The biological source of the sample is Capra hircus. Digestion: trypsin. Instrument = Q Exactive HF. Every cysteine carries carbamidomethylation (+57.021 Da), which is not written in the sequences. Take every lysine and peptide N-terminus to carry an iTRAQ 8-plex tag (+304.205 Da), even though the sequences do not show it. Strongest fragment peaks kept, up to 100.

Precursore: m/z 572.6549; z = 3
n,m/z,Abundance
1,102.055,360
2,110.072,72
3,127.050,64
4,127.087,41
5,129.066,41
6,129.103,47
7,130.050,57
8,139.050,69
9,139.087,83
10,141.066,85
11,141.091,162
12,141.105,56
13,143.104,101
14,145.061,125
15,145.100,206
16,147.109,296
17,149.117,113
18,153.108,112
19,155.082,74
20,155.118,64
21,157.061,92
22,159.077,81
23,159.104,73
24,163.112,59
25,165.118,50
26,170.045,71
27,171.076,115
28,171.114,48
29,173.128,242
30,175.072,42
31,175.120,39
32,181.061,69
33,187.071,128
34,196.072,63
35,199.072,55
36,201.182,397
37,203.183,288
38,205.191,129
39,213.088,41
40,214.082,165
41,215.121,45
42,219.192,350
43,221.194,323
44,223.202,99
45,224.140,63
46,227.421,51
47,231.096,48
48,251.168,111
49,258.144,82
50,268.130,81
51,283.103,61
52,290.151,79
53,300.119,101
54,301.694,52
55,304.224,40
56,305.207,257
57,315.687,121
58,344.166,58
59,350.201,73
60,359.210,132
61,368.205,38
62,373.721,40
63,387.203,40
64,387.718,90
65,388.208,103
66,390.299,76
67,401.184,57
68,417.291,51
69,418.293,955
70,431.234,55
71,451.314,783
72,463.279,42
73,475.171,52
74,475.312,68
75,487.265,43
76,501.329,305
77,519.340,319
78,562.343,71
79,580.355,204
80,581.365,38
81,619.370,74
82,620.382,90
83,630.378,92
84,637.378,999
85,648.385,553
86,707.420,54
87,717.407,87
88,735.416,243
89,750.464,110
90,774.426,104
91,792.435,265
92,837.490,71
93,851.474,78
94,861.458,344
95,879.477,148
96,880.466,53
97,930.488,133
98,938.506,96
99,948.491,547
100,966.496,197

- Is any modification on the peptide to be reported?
  No reportable modification.

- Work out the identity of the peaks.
  451.31 [y(1) +K] | 580.36 [y(2) +E] | 637.38 [y(3) +G] | 750.46 [y(4) +L] | 837.49 [y(5) +S] | 418.29 [b(1) +L] | 519.34 [b(2) +T] | 648.39 [b(3) +E] | 735.42 [b(4) +S] | 792.44 [b(5) +G] | 879.48 [b(6) +S] | 966.50 [b(7) +S] | 562.34 [y(2)-H2O] | 619.37 [y(3)-H2O] | 501.33 [b(2)-H2O] | 630.38 [b(3)-H2O] | 717.41 [b(4)-H2O] | 774.43 [b(5)-H2O] | 861.46 [b(6)-H2O] | 948.49 [b(7)-H2O] | 390.30 [a(1)] | 620.38 [a(3)] | 707.42 [a(4)] | 851.47 [a(6)] | 938.51 [a(7)] | 127.05 [int SG-H2O] | 145.06 [int SG] | 159.08 [int GE-CO] | 187.07 [int GE] | 213.09 [int TE-H2O] | 231.10 [int TE] | 258.14 [int SLG] | 102.06 [imm. E]

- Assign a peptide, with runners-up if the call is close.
  LTESGSSLGEK (prob. 99%)

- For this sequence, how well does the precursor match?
  The theoretical value, m/z 572.6594, yields a relative error of -7.8 ppm.

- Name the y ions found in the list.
  y1, y2, y3, y4 and y5.